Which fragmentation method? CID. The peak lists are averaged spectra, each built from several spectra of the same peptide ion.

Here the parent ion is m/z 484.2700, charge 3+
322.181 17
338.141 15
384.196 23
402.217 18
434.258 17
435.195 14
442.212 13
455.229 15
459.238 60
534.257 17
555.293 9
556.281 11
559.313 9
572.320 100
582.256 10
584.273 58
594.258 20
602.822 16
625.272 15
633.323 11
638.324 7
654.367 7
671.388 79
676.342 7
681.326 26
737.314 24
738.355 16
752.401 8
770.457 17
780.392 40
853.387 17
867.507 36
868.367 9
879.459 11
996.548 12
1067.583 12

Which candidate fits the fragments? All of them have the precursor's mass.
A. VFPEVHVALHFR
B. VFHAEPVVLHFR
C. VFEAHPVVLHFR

B: VFHAEPVVLHFR.

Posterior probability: 99%
Peak annotations: 322.18 = y2+ | 338.14 = internal-HAE | 384.20 = b3+ | 402.22 = y10+++ | 434.26 = y7++ | 435.20 = internal-HAEP | 442.21 = y3-NH3+ | 455.23 = b4+ | 459.24 = y3+ | 555.29 = y4-NH3+ | 556.28 = a5+ | 572.32 = y4+ | 584.27 = b5+ | 602.82 = y10++ | 654.37 = y5-NH3+ | 671.39 = y5+ | 681.33 = b6+ | 752.40 = a7+ | 770.46 = y6+ | 780.39 = b7+ | 867.51 = y7+ | 879.46 = b8+ | 996.55 = y8+ | 1067.58 = y9+